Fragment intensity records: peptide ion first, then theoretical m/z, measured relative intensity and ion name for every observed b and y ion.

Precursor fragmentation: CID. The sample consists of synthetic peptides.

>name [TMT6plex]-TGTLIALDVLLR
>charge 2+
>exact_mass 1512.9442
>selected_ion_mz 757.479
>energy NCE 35
#, mz, height, assignment
1, 288.203, 2, y2
2, 331.218, 6, b1
3, 388.239, 4, b2
4, 401.287, 3, y3
5, 489.287, 13, b3
6, 500.355, 100, y4
7, 602.371, 26, b4
8, 615.382, 6, y5
9, 715.455, 32, b5
10, 728.466, 6, y6
11, 786.492, 20, b6
12, 799.504, 19, y7
13, 899.576, 10, b7
14, 912.588, 16, y8
15, 1014.603, 90, b8
16, 1025.672, 11, y9
17, 1113.672, 12, b9
18, 1126.719, 4, y10
19, 1183.741, 16, y11
20, 1226.756, 11, b10
21, 1339.840, 7, b11
END

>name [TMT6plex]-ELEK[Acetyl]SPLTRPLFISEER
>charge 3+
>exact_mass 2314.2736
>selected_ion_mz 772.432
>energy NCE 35
#, mz, height, assignment
1, 304.162, 25, y2
2, 359.213, 11, b1
3, 386.226, 1, b4^2
4, 433.204, 2, y3
5, 472.297, 7, b2
6, 478.269, 1, b6^2
7, 520.236, 3, y4
8, 573.817, 3, y9^2
9, 585.334, 2, b8^2
10, 601.339, 21, b3
11, 624.341, 2, y10^2
12, 633.320, 4, y5
13, 663.385, 20, b9^2
14, 680.883, 1, y11^2
15, 711.911, 2, b10^2
16, 729.409, 5, y12^2
17, 780.389, 5, y6
18, 841.988, 17, b12^2
19, 858.477, 58, b5
20, 893.473, 3, y7
21, 898.530, 22, b13^2
22, 922.499, 9, y15^2
23, 942.046, 20, b14^2
24, 955.530, 1, b6
25, 979.041, 25, y16^2
26, 990.525, 34, y8
27, 1006.567, 100, b15^2
28, 1068.614, 5, b7
29, 1071.088, 48, b16^2
30, 1169.661, 3, b8
31, 1325.763, 1, b9
END

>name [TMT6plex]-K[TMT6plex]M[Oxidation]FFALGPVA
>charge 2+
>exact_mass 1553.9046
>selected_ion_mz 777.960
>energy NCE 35
#, mz, height, assignment
1, 286.176, 9, y3
2, 343.198, 8, y4
3, 456.282, 7, y5
4, 527.319, 3, y6
5, 550.322, 48, b5^2
6, 587.428, 4, b1
7, 606.864, 70, b6^2
8, 635.375, 91, b7^2
9, 674.387, 2, y7
10, 683.901, 17, b8^2
11, 733.436, 100, b9^2
12, 734.464, 53, b2
13, 881.532, 2, b3
14, 1028.600, 8, b4
15, 1099.637, 21, b5
16, 1212.722, 19, b6
17, 1269.743, 20, b7
END

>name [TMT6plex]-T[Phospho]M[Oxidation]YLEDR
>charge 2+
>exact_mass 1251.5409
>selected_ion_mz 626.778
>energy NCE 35
#, mz, height, assignment
1, 175.119, 3, y1
2, 290.146, 53, y2
3, 411.184, 54, b1
4, 419.188, 26, y3
5, 421.689, 1, y6^2
6, 532.273, 74, y4
7, 558.220, 13, b2
8, 695.336, 32, y5
9, 721.283, 31, b3
10, 834.367, 35, b4
11, 842.371, 78, y6
12, 963.410, 48, b5
13, 1078.437, 100, b6
END

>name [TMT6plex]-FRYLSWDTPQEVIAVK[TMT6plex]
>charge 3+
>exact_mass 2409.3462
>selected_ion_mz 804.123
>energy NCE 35
#, mz, height, assignment
1, 376.276, 21, y1
2, 377.239, 5, b1
3, 475.344, 23, y2
4, 533.340, 1, b2
5, 541.803, 2, b6^2
6, 546.381, 46, y3
7, 556.847, 6, y8^2
8, 599.316, 100, b7^2
9, 649.840, 10, b8^2
10, 659.465, 52, y4
11, 664.885, 1, y10^2
12, 696.403, 1, b3
13, 698.367, 2, b9^2
14, 757.924, 1, y11^2
15, 758.534, 19, y5
16, 762.396, 23, b10^2
17, 809.487, 2, b4
18, 826.917, 81, b11^2
19, 876.451, 87, b12^2
20, 887.576, 11, y6
21, 896.519, 2, b5
22, 932.993, 61, b13^2
23, 968.512, 44, b14^2
24, 1015.635, 3, y7
25, 1018.046, 18, b15^2
26, 1082.599, 5, b6
27, 1112.688, 8, y8
28, 1197.625, 13, b7
29, 1213.735, 19, y9
30, 1298.673, 13, b8
END

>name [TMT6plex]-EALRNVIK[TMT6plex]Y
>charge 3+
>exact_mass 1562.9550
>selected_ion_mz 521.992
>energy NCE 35
#, mz, height, assignment
1, 182.081, 2, y1
2, 350.221, 71, b4^2
3, 359.213, 29, b1
4, 376.249, 5, y4^2
5, 407.243, 40, b5^2
6, 430.250, 26, b2
7, 456.777, 19, b6^2
8, 511.321, 5, y6^2
9, 513.319, 17, b7^2
10, 539.339, 100, y2
11, 543.334, 43, b3
12, 567.863, 7, y7^2
13, 603.382, 71, y8^2
14, 652.423, 76, y3
15, 699.435, 2, b4
16, 751.492, 26, y4
17, 865.534, 31, y5
18, 912.546, 2, b6
19, 1025.630, 7, b7
END

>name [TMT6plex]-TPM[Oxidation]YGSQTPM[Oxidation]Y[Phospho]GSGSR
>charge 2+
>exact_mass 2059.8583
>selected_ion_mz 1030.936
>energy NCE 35
#, mz, height, assignment
1, 331.218, 13, b1
2, 406.204, 1, y4
3, 428.271, 1, b2
4, 463.226, 4, y5
5, 575.306, 4, b3
6, 706.256, 2, y6
7, 738.369, 6, b4
8, 795.391, 4, b5
9, 817.305, 3, y14^2
10, 853.291, 2, y7
11, 865.831, 9, y15^2
12, 882.423, 4, b6
13, 950.344, 100, y8
14, 1010.481, 13, b7
15, 1051.391, 11, y9
16, 1111.529, 20, b8
17, 1266.482, 5, y11
18, 1323.504, 6, y12
19, 1355.617, 1, b10
20, 1486.567, 5, y13
21, 1633.602, 2, y14
22, 1655.668, 1, b12
23, 1730.655, 15, y15
END